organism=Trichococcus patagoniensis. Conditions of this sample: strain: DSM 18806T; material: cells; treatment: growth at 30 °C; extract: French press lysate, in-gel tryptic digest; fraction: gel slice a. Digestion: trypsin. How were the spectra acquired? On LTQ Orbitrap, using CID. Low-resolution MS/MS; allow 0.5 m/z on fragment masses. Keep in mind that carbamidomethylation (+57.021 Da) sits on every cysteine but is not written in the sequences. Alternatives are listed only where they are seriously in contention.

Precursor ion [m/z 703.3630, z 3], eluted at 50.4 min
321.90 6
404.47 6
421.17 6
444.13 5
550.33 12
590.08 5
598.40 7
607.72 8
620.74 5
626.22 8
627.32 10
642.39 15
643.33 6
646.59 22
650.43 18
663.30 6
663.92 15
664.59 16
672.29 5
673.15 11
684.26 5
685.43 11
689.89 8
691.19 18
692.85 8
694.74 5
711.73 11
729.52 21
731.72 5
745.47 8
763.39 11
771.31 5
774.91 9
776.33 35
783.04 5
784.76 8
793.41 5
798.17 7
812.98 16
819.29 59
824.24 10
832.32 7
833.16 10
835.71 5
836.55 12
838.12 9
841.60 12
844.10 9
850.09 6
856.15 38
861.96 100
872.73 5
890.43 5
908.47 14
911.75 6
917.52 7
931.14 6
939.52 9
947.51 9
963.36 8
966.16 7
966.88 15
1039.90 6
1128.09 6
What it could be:
- LVCATTEDPASSLLQTFVR: high
Mods: only the fixed ones
Calculated monoisotopic mass: 2107.0620 Da
Residues the ladder does not order: L1-A4, E7-D8, P9-L13, Q15-T16, F17-R19
Peak annotations:
321.90 6 unassigned
404.47 6 unassigned
421.17 6 y3
444.13 5 unassigned
550.33 12 unassigned
590.08 5 unassigned
598.40 7 unassigned
607.72 8 unassigned
620.74 5 unassigned
626.22 8 unassigned
627.32 10 unassigned
642.39 15 unassigned
643.33 6 unassigned
646.59 22 b6
650.43 18 y5
663.30 6 unassigned
663.92 15 unassigned
664.59 16 b13-H2O 2+
672.29 5 unassigned
673.15 11 unassigned
684.26 5 unassigned
685.43 11 unassigned
689.89 8 unassigned
691.19 18 unassigned
692.85 8 unassigned
694.74 5 unassigned
711.73 11 unassigned
729.52 21 unassigned
731.72 5 unassigned
745.47 8 y6-H2O
763.39 11 y6
771.31 5 unassigned
774.91 9 unassigned
776.33 35 unassigned
783.04 5 unassigned
784.76 8 unassigned
793.41 5 unassigned
798.17 7 unassigned
812.98 16 unassigned
819.29 59 unassigned
824.24 10 unassigned
832.32 7 unassigned
833.16 10 y15 2+
835.71 5 unassigned
836.55 12 unassigned
838.12 9 unassigned
841.60 12 unassigned
844.10 9 unassigned
850.09 6 unassigned
856.15 38 unassigned
861.96 100 unassigned
872.73 5 unassigned
890.43 5 b8
908.47 14 unassigned
911.75 6 unassigned
917.52 7 unassigned
931.14 6 unassigned
939.52 9 y17-H2O 2+
947.51 9 unassigned
963.36 8 unassigned
966.16 7 unassigned
966.88 15 unassigned
1039.90 6 unassigned
1128.09 6 unassigned